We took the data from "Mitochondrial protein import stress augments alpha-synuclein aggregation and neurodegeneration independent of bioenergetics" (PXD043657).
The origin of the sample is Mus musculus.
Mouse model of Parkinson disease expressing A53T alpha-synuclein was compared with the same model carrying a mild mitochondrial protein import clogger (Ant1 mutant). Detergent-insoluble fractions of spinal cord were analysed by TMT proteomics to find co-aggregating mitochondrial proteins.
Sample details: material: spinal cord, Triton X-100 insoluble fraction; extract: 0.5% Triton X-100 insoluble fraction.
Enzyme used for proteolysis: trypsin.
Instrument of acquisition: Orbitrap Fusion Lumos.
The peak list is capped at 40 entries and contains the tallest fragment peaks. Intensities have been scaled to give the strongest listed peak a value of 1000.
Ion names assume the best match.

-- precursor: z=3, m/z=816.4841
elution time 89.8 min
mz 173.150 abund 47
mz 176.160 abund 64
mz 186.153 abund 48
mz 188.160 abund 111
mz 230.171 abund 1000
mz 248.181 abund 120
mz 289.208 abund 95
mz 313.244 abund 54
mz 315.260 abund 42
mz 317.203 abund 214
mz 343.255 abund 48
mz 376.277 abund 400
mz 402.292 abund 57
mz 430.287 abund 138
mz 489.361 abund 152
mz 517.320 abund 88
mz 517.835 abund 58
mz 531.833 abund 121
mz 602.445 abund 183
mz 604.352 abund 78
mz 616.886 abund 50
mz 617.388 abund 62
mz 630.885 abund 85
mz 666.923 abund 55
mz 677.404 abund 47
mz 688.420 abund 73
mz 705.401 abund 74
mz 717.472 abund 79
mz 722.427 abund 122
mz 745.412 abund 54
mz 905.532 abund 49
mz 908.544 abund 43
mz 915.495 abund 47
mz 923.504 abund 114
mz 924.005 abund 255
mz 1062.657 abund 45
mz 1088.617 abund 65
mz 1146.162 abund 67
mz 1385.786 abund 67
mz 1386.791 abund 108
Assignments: {"376.277": "y1 +K(tmt)", "489.361": "y2 +L", "602.445": "y3 +L", "717.472": "y4 +D", "1088.617": "y7 +NEQ", "1385.786": "y10 +PTV", "317.203": "b1 +(tmt)-S", "430.287": "b2 +L", "517.320": "b3 +S", "604.352": "b4 +S", "705.401": "b5 +T", "1062.657": "b6 +K(tmt)", "531.833": "b6++", "630.885": "b8++ +PT", "923.504": "b13++", "289.208": "a1", "402.292": "a2", "677.404": "a5", "230.171": "intact tag", "1386.791": "y10 M+1"}
Proposed sequence: (tmt)-SLSSTK(tmt)PTVNEQDLLK(tmt), 0.99
Molecular formula: C99[13C]12H190N23[15N]3O34
Theoretical neutral mass: 2446.4251 Da
Precursor mass error: +2.2 ppm
Bonds covered: 12 of 15
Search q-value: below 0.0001
Measured neutral mass: 2446.430 Da
Residues whose order the peaks leave open: P7-T8, N10-Q12